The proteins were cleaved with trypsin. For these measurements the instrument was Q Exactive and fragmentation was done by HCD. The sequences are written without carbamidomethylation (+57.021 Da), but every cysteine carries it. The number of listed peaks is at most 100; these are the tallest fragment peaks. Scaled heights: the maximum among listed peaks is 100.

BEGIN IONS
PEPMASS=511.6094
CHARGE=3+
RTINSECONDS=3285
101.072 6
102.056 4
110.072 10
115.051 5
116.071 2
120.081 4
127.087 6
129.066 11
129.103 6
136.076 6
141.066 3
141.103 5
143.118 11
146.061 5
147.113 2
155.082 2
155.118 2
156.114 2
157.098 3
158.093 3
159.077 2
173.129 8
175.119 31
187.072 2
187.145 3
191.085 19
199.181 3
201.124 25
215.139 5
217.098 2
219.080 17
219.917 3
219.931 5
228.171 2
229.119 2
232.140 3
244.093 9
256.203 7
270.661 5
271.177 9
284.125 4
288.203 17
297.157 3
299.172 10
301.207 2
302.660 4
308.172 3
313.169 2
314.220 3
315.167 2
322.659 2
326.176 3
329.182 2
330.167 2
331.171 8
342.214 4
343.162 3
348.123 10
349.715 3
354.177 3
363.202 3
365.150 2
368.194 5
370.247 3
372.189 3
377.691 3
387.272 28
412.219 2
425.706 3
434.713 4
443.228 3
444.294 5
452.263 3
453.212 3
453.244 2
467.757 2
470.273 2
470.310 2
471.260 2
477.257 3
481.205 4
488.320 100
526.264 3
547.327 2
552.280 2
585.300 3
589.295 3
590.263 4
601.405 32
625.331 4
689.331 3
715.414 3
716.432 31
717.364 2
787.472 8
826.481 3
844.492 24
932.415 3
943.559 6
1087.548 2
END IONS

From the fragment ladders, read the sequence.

At charge 3+, a precursor m/z of 511.6094 gives a neutral mass of 1531.806 Da.

y ions in order from the C-terminus, measured from water plus a proton (19.018):
y1 175.119: +156.101 = R
y2 288.203: +113.084 = L/I
y3 387.272: +99.069 = V
y4 488.320: +101.048 = T
y5 601.405: +113.085 = L/I
y6 716.432: +115.027 = D
y7 787.472: +71.040 = A
y8 844.492: +57.020 = G
y9 943.559: +99.067 = V
The whole peptide (MH+) lies 589.25 above the last y ion, matching residues left unassigned

b ions: N-terminus first, starting mass one proton (1.007):
b2 219.080: +218.073 = a gap that fits A + M(+15.99), or M + S (order open)
b3 348.123: +129.043 = E
b ion 590.263: +242.140 = a gap that fits E + L/I, or K + N (order open)
b ion 689.331: +99.068 = V
b ion 932.415: +243.084 = a gap that fits D + Q, or E + N, or G + W (order open)

These singly charged ions give only part of the sequence: [218.073 Da]E[242.140 Da]VGADLTVLR. L stands for leucine or isoleucine, which have the same mass.

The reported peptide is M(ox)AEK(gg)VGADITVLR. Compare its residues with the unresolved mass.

M(ox)A weighs 218.073, for the gap of 218.073.
K(gg) weighs 242.138, for the gap of 242.140.
Peptide mass: 1531.803 Da (calculated).

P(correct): 0.99
Fragment matches:
101.072	internal GA-CO
102.056	Imm-E
129.066	internal GA
129.103	internal VG-CO
155.082	b2-CH4SO
157.098	internal VG
158.093	y1-NH3
159.077	internal AD-CO
173.129	internal TV-CO
175.119	y1
187.072	internal AD
187.145	internal IT-CO
191.085	a2
201.124	internal TV
215.139	internal IT
219.080	b2
229.119	internal DI
244.093	internal GAD
271.177	y2-NH3
284.125	b3-CH4SO
288.203	y2
301.207	y5²⁺
314.220	internal K(gg)V-CO
330.167	internal DIT
342.214	internal K(gg)V
343.162	internal VGAD
348.123	b3
349.715	y6-H2O²⁺
354.177	internal EK(gg)-H2O
370.247	y3-NH3
372.189	internal EK(gg)
387.272	y3
443.228	internal AEK(gg)
453.244	internal EK(gg)V-H2O
470.273	internal K(gg)VGA
470.310	y4-H2O
471.260	internal EK(gg)V
488.320	y4
526.264	b4-CH4SO
590.263	b4
601.405	y5
625.331	b5-CH4SO
689.331	b5
716.432	y6
787.472	y7
826.481	y8-H2O
844.492	y8
932.415	b8
943.559	y9